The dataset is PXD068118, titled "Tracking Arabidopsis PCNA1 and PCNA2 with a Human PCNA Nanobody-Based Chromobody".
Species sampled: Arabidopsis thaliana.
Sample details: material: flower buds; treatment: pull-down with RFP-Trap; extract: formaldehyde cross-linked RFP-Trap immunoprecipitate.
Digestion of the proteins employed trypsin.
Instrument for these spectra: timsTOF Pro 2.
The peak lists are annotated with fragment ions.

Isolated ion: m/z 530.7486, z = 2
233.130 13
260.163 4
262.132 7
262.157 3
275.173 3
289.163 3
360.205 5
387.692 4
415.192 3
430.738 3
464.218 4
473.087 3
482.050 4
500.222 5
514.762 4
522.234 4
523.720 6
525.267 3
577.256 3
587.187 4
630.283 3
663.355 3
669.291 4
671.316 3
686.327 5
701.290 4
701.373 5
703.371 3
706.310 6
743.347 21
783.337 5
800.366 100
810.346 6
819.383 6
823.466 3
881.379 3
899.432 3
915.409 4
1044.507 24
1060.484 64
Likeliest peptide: no peptide assigned
Neutral mass: 1059.483 Da